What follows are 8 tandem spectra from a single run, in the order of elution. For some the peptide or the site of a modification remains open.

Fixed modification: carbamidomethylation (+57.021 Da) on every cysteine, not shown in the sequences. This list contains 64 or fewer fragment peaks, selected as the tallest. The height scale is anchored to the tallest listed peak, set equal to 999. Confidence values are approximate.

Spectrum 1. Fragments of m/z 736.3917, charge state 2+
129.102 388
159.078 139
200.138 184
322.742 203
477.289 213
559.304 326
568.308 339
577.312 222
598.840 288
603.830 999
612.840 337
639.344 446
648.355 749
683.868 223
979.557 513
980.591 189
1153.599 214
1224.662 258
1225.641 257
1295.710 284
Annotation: [(159.078, "y2-H2O"), (200.138, "b2"), (568.308, "b12-H2O++"), (577.312, "b12++"), (603.830, "b13-H2O++"), (612.840, "b13++"), (639.344, "b14-H2O++"), (648.355, "b14++"), (683.868, "b15++"), (979.557, "b10"), (1153.599, "b12"), (1224.662, "b13"), (1295.710, "b14")]
Rank 1: KAPALTNSPVSSAAAS
Reliability: 0.80

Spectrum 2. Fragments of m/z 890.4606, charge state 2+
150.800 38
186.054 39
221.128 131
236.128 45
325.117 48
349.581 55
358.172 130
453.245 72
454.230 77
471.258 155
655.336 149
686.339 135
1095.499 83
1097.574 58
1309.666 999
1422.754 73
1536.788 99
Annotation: [(358.172, "b4"), (453.245, "b5-H2O"), (454.230, "b5-NH3"), (471.258, "b5"), (655.336, "y13++"), (1097.574, "y11"), (1309.666, "y13"), (1422.754, "y14"), (1536.788, "y15")]
Rank 1: TAANLPDTTTAGAVSVYK
Reliability: 0.60

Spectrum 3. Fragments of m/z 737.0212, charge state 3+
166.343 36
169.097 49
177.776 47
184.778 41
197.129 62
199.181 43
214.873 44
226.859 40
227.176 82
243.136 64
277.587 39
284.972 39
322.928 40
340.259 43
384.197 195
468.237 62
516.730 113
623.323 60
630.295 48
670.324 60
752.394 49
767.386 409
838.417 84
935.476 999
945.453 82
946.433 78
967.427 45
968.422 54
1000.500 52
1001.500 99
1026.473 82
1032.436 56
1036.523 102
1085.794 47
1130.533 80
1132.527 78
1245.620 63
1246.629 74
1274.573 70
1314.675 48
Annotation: [(169.097, "int PA"), (197.129, "int PV"), (243.136, "b2"), (384.197, "y6++"), (468.237, "y8++"), (670.324, "y5"), (752.394, "b7"), (767.386, "y6"), (838.417, "y7"), (935.476, "y8"), (1026.473, "b10"), (1036.523, "y9"), (1274.573, "b12")]
Rank 1: LEPVQNAGGCFTPAPGYFQR
Reliability: 0.90

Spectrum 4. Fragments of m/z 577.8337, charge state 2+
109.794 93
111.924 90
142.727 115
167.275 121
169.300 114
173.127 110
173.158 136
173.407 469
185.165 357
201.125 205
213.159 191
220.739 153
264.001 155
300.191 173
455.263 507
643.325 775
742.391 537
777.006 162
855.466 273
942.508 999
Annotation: [(173.127, "int LS-CO"), (185.165, "a2"), (201.125, "int LS"), (213.159, "b2"), (300.191, "b3"), (455.263, "y4"), (643.325, "y6"), (742.391, "y7"), (855.466, "y8"), (942.508, "y9")]
Rank 1: VLSLVGMPNPK
Reliability: 0.99

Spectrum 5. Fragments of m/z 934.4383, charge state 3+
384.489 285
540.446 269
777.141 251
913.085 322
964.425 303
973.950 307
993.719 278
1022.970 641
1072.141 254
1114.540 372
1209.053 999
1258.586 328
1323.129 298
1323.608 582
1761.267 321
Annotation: [(964.425, "y16-H2O++"), (1022.970, "y17++"), (1209.053, "y21++"), (1258.586, "y22++")]
Rank 1: GVEVGDSLVEEQ(+0.98)MIDQCQHLLDTGK
Reliability: 0.20
Runners-up: GVEVGDSLVEEQMIDQCQ(+0.98)HLLDTGK - 0.20; GVEVGDSLVEEQMIDQ(+0.98)CQHLLDTGK - 0.15
The fragments leave the site open.

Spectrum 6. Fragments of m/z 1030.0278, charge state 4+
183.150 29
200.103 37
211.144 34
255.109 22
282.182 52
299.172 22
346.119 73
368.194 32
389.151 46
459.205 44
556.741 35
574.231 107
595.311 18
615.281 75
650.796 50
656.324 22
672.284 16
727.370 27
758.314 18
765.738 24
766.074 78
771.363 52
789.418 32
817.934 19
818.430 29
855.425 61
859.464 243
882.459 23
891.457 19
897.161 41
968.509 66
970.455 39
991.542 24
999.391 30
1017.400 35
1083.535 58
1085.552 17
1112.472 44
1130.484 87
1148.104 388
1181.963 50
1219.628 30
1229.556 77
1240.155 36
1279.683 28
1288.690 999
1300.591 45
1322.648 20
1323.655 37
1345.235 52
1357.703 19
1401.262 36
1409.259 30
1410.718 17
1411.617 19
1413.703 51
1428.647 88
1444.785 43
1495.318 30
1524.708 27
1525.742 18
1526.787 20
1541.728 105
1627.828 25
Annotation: [(183.150, "int LP-CO"), (200.103, "int AQ"), (211.144, "int LP"), (282.182, "int PLA"), (299.172, "int VAQ"), (346.119, "b3"), (368.194, "y6++"), (389.151, "int CID"), (459.205, "b4"), (574.231, "b5"), (595.311, "int PLAPTD"), (758.314, "b7"), (765.738, "y20+++"), (789.418, "y21+++"), (859.464, "y23+++"), (882.459, "y7"), (897.161, "y24+++"), (991.542, "y17++"), (999.391, "b10-H2O"), (1017.400, "b10"), (1112.472, "b11-H2O"), (1130.484, "b11"), (1148.104, "y20++"), (1181.963, "y33+++"), (1219.628, "y10"), (1229.556, "b12"), (1240.155, "y22++"), (1279.683, "y23-H2O++"), (1288.690, "y23++"), (1300.591, "b13"), (1345.235, "y24++"), (1409.259, "y25++"), (1411.617, "b14-NH3"), (1413.703, "y12"), (1428.647, "b14"), (1444.785, "y26++"), (1524.708, "b15-NH3"), (1526.787, "y13"), (1541.728, "b15"), (1627.828, "y14")]
Rank 1: NACIDPSN(+0.98)GSIVAQLPLAPTDQLLTIGHSHLFVMTQTR
Reliability: 0.95

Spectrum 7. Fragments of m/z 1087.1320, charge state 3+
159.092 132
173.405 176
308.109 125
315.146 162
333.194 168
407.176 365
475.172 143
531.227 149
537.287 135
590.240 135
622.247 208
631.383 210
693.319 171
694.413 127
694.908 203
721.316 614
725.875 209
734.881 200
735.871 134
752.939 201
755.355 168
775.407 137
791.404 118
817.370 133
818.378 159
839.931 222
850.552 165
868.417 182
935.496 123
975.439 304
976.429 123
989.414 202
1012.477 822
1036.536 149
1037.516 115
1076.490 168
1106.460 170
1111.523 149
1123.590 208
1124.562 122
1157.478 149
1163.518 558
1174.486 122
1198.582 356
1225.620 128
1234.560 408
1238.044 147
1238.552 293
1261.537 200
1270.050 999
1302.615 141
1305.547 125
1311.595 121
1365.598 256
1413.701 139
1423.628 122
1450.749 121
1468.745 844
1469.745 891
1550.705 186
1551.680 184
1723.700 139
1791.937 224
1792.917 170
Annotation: [(159.092, "imm. W"), (315.146, "b2"), (333.194, "y2"), (407.176, "int CFV"), (475.172, "b3"), (537.287, "y4"), (590.240, "int PCGAGF"), (622.247, "b4"), (693.319, "a5"), (721.316, "b5"), (755.355, "y6"), (818.378, "b6"), (975.439, "y8"), (1076.490, "y9"), (1106.460, "b9"), (1163.518, "y10"), (1234.560, "y11"), (1238.044, "y25-CH4SO++"), (1238.552, "y25-CH4SO++ 13C"), (1261.537, "y25-NH3++"), (1270.050, "y25++"), (1365.598, "y12"), (1423.628, "b12"), (1550.705, "y15")]
Rank 1: WQCFVPCGAGFLNGN(+0.98)GGAMASTGYM(+15.99)AGFWK
Reliability: 0.50
Runners-up: WQCFVPCGAGFLN(+0.98)GNGGAMASTGYM(+15.99)AGFWK - 0.40

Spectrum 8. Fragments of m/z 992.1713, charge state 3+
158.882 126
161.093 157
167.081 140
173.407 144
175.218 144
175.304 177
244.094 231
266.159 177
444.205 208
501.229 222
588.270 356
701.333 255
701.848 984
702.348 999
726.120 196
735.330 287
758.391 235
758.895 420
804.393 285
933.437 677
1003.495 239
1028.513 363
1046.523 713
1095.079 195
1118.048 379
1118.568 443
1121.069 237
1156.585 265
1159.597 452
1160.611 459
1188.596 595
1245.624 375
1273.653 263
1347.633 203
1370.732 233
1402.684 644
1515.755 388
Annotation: [(161.093, "y2"), (244.094, "int NE"), (444.205, "y5"), (501.229, "y6"), (588.270, "y7"), (735.330, "y8"), (804.393, "b8"), (933.437, "b9"), (1028.513, "b10-H2O"), (1046.523, "b10"), (1159.597, "b11"), (1188.596, "y13"), (1245.624, "y14"), (1273.653, "b12"), (1402.684, "b13"), (1515.755, "b14")]
Rank 1: IAAQEAGYELLNELLTGPSGLVFSGPDAAA
Reliability: 0.90

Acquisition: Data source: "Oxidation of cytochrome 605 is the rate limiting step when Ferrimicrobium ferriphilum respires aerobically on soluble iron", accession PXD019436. The sample was sourced from Ferrimicrobium acidiphilum DSM 19497. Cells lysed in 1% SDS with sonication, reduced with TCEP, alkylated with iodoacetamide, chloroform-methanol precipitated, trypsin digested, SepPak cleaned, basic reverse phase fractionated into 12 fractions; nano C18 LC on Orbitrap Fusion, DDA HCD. Sample conditions: strain: DSM 19497; material: cells. Enzymatic digestion was performed using trypsin. Which instrument and fragmentation? Orbitrap Fusion and HCD.